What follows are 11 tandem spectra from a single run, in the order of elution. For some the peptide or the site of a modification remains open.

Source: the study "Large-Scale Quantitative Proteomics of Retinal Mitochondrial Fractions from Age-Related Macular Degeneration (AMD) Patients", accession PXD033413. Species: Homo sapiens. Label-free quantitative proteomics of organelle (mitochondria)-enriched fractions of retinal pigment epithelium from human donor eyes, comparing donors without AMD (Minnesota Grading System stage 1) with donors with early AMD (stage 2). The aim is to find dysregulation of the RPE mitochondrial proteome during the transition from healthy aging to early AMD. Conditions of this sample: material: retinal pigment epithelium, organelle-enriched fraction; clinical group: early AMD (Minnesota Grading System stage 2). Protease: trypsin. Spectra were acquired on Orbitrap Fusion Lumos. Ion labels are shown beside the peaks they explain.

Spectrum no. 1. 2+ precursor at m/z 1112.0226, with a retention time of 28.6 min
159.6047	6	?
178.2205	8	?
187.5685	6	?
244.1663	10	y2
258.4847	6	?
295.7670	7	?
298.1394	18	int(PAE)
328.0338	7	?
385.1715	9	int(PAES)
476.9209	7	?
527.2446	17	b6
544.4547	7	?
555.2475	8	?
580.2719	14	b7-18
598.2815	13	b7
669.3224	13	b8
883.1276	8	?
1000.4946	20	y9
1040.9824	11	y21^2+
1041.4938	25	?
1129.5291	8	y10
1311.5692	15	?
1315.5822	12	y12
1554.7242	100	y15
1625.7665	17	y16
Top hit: AAPAESAAPAAGEEPSKEEGEPK 0.90
From protein: Brain acid soluble protein 1 (BASP1, P80723)
Protein positions: 127-149

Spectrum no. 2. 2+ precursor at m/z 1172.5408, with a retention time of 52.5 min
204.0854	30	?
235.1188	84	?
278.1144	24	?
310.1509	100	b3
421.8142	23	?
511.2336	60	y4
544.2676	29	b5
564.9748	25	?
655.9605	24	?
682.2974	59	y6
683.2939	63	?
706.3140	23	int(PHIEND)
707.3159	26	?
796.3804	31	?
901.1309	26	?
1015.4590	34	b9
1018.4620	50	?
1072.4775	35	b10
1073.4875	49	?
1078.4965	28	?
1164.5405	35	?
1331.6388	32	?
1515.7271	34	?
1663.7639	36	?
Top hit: TAHPHIENDGTVYNIGNC[Carbamidomethyl]FGK 0.90
From protein: Retinoid isomerohydrolase (RPE65, Q16518)
Protein positions: 178-198

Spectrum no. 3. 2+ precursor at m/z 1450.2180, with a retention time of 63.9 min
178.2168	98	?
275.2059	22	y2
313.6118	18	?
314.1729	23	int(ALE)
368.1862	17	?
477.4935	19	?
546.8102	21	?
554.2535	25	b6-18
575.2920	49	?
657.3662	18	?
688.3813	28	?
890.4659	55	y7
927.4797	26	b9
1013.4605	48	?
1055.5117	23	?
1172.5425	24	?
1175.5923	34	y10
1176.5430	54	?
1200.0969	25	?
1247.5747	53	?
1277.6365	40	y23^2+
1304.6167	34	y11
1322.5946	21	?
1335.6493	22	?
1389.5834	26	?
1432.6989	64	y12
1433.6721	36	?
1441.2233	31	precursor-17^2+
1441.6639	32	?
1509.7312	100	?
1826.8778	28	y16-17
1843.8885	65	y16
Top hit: TQDGVALEIQPLNSQEGIDNEEKDKK via the M+1 peak 0.90
From protein: Plasma membrane calcium-transporting ATPase 4 (ATP2B4, P23634)
Protein positions: 315-340

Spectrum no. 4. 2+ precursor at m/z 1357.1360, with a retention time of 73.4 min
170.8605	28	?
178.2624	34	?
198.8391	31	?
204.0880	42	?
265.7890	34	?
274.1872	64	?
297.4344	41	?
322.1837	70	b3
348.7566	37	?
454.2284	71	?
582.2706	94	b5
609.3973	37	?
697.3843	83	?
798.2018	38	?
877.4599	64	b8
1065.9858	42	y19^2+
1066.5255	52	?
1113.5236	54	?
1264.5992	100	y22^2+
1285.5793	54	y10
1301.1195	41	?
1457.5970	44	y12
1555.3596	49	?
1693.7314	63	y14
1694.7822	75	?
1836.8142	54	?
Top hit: LAHMEPVVAAHVGDNYLC[Carbamidomethyl]DYQGPR via the M+1 peak 0.90
From protein: Haloacid dehalogenase-like hydrolase domain-containing protein 3 (HDHD3, Q9BSH5)
Protein positions: 179-202

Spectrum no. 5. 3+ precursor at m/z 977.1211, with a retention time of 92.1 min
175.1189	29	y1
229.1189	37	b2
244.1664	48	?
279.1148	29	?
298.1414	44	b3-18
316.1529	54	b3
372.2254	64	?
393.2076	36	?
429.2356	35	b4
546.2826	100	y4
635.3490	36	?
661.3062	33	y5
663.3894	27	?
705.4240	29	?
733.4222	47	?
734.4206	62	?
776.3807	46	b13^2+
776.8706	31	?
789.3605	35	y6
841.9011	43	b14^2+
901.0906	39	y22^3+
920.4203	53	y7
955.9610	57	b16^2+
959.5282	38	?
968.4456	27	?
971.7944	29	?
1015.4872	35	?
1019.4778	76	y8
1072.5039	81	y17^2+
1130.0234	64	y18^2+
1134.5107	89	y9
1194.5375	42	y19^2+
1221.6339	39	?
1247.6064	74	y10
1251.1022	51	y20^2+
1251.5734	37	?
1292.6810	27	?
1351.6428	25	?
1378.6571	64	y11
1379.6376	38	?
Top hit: IDSLLEN[Deamidated]DRQQTHMLDVMQDHFSR 0.80; else IDSLLENDRQ[Deamidated]QTHMLDVMQDHFSR 0.10; else IDSLLENDRQQ[Deamidated]THMLDVMQDHFSR 0.05
The site of the modification is ambiguous.
From protein: Clusterin (CLU, P10909)
Protein positions: 159-182

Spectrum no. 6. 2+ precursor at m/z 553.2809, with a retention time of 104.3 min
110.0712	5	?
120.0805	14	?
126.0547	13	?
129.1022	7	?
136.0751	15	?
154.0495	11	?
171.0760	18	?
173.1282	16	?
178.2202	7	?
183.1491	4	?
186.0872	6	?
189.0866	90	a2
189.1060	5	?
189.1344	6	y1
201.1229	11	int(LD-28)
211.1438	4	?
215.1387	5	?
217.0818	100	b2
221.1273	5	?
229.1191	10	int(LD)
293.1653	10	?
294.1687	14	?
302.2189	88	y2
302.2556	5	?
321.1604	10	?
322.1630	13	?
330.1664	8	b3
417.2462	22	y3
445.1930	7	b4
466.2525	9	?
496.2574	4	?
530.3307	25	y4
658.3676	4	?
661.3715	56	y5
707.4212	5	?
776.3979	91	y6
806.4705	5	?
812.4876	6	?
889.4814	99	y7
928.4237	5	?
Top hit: SELDMLDIR[Methyl] 0.90
From protein: Annexin A6 (ANXA6, P08133)
Protein positions: 282-290

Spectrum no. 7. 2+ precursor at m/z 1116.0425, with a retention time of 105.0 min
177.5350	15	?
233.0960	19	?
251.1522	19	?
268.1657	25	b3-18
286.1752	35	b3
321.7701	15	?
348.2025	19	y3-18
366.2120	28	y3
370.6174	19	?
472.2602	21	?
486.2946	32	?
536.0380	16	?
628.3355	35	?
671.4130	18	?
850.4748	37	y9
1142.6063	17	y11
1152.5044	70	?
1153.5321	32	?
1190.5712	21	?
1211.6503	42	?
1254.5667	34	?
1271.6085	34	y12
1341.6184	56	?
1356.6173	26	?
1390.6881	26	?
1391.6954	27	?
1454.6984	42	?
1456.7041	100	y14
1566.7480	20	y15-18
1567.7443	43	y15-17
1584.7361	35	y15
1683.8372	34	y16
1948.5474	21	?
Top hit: LATMMVQGQEYEAGGSVIHPL 0.90
From protein: Prenylcysteine oxidase 1 (PCYOX1, Q9UHG3)
Protein positions: 75-95

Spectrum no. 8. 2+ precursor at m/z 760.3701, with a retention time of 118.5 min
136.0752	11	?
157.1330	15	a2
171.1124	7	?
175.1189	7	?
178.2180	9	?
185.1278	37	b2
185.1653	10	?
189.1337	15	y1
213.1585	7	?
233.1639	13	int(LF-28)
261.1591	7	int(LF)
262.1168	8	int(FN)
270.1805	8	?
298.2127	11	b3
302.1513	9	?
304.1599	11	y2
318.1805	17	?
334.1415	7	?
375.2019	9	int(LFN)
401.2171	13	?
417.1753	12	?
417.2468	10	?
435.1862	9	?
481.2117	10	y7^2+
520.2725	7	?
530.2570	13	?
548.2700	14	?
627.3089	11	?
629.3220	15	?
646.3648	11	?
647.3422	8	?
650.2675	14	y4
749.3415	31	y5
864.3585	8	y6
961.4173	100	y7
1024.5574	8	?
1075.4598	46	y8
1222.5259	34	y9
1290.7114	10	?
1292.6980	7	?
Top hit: LALFNPDVC[Carbamidomethyl]WDR[Methyl] 0.65; else LALFNPDVC[Carbamidomethyl]WD[Methyl]R 0.25
The site of the modification is ambiguous.
From protein: Cytochrome c oxidase subunit NDUFA4 (NDUFA4, O00483)
Protein positions: 36-47

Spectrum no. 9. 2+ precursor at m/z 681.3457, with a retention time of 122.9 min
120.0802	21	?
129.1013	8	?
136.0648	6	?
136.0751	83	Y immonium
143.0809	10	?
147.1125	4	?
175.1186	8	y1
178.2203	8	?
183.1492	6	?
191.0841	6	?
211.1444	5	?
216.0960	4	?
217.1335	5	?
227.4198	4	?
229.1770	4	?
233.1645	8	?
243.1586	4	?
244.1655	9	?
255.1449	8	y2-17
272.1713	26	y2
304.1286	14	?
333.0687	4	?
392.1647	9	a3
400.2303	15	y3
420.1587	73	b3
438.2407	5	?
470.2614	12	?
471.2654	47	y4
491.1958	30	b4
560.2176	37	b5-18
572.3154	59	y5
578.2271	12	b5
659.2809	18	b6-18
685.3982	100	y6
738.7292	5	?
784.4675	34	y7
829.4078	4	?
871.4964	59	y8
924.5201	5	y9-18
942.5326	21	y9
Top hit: C[Pyro-carbamidomethyl]LYASVLTAQPR 0.70; else other 0.30

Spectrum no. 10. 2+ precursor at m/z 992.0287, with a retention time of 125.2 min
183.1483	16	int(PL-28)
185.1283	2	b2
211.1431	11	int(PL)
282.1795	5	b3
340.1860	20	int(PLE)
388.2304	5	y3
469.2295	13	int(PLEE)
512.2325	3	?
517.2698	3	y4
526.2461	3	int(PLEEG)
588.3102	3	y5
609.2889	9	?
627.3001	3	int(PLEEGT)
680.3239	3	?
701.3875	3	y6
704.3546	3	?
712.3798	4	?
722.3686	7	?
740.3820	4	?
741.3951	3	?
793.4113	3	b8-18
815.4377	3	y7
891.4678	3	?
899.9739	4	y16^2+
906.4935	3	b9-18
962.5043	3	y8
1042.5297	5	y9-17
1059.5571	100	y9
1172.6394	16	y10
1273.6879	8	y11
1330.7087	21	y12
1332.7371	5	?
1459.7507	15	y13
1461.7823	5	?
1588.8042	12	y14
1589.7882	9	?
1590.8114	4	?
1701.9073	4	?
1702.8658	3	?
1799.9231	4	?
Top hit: IAPLEEGTLPFNLAEAQR[Methyl] 0.80; else other 0.20

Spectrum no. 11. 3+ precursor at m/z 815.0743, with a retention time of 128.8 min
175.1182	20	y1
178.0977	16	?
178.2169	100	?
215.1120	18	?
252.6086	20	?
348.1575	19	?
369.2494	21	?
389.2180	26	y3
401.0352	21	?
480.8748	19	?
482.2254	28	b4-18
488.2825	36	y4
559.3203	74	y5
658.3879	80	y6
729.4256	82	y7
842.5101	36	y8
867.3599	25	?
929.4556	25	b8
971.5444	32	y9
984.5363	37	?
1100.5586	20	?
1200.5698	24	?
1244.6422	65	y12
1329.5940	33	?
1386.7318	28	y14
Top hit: ELQEMVQAQAASGEELAVAVAE[Methyl]R 0.85; else other 0.15
From protein: Retinaldehyde-binding protein 1 (RLBP1, P12271)
Protein positions: 65-87